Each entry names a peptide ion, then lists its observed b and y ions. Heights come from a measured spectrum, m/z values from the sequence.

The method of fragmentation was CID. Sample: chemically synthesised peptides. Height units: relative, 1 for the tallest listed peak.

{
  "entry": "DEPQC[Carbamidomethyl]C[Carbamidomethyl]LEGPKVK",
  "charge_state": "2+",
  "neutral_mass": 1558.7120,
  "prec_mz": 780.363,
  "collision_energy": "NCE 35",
  "MZ": [245.077, 246.181, 329.200, 342.130, 374.276, 385.742, 470.188, 471.329, 528.350, 545.773, 609.802, 630.219, 657.393, 658.328, 707.310, 722.850, 790.249, 903.333, 930.508, 1032.376, 1089.398, 1090.538, 1186.450, 1218.597, 1314.545, 1315.650, 1413.614, 1444.692],
  "height": [0.004, 0.005, 0.001, 0.003, 0.004, 0.001, 0.006, 0.015, 0.090, 0.007, 0.020, 0.009, 0.026, 1.000, 0.010, 0.202, 0.001, 0.011, 0.040, 0.030, 0.010, 0.072, 0.001, 0.006, 0.004, 0.024, 0.015, 0.001],
  "assignment": ["b(2)", "y(2)", "y(6)++", "b(3)", "y(3)", "y(7)++", "b(4)", "y(4)", "y(5)", "y(9)++", "y(10)++", "b(5)", "y(6)", "y(11)++", "b(12)++", "y(12)++", "b(6)", "b(7)", "y(8)", "b(8)", "b(9)", "y(9)", "b(10)", "y(10)", "b(11)", "y(11)", "b(12)", "y(12)"]
}

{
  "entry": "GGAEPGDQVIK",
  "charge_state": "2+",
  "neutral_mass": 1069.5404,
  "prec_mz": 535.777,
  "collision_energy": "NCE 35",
  "MZ": [186.087, 260.197, 315.130, 330.190, 359.265, 378.716, 412.183, 443.237, 469.204, 478.756, 487.324, 507.267, 584.231, 602.351, 659.372, 712.290, 756.425, 811.358, 885.468, 924.442, 956.505],
  "height": [0.055, 0.014, 0.309, 0.001, 0.007, 0.070, 0.008, 0.047, 0.003, 0.020, 0.022, 0.003, 0.011, 0.007, 0.022, 0.007, 1.000, 0.022, 0.020, 0.062, 0.001],
  "assignment": ["b(3)", "y(2)", "b(4)", "y(6)++", "y(3)", "y(7)++", "b(5)", "y(8)++", "b(6)", "y(9)++", "y(4)", "y(10)++", "b(7)", "y(5)", "y(6)", "b(8)", "y(7)", "b(9)", "y(8)", "b(10)", "y(9)"]
}

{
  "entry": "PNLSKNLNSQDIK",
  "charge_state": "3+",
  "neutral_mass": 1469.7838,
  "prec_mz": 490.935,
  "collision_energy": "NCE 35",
  "MZ": [147.113, 188.116, 212.103, 252.145, 260.197, 295.661, 325.187, 327.682, 375.224, 384.224, 409.224, 412.219, 441.246, 466.246, 484.762, 503.282, 530.293, 540.314, 548.791, 573.809, 590.314, 606.304, 630.351, 654.357, 662.846, 687.373, 704.357, 767.441, 817.441, 881.484, 931.484, 968.516, 1059.579, 1096.575, 1146.611, 1211.601],
  "height": [0.024, 0.001, 0.092, 0.003, 0.448, 0.004, 0.042, 0.002, 0.017, 0.014, 0.008, 0.024, 0.012, 0.008, 0.059, 0.008, 0.015, 0.038, 0.017, 0.124, 0.076, 1.000, 0.184, 0.017, 0.012, 0.221, 0.049, 0.021, 0.010, 0.013, 0.012, 0.006, 0.001, 0.001, 0.001, 0.001],
  "assignment": ["y(1)", "y(3)++", "b(2)", "y(4)++", "y(2)", "y(5)++", "b(3)", "b(6)++", "y(3)", "b(7)++", "y(7)++", "b(4)", "b(8)++", "y(8)++", "b(9)++", "y(4)", "y(9)++", "b(5)", "b(10)++", "y(10)++", "y(5)", "b(11)++", "y(11)++", "b(6)", "b(12)++", "y(12)++", "y(6)", "b(7)", "y(7)", "b(8)", "y(8)", "b(9)", "y(9)", "b(10)", "y(10)", "b(11)"]
}

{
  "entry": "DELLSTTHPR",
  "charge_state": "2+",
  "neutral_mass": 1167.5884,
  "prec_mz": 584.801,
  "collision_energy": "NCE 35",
  "MZ": [175.119, 245.077, 272.172, 306.167, 349.683, 358.161, 406.225, 409.231, 462.767, 471.245, 497.746, 510.278, 527.288, 558.277, 611.326, 659.325, 698.358, 760.372, 811.442, 897.431, 924.526, 994.484, 1053.569],
  "height": [0.013, 0.329, 0.286, 0.004, 0.031, 0.488, 0.110, 0.165, 0.274, 0.142, 0.001, 0.165, 0.123, 0.055, 0.251, 0.009, 1.000, 0.017, 0.407, 0.184, 0.065, 0.009, 0.001],
  "assignment": ["y(1)", "b(2)", "y(2)", "y(5)++", "y(6)++", "b(3)", "y(7)++", "y(3)", "y(8)++", "b(4)", "b(9)++", "y(4)", "y(9)++", "b(5)", "y(5)", "b(6)", "y(6)", "b(7)", "y(7)", "b(8)", "y(8)", "b(9)", "y(9)"]
}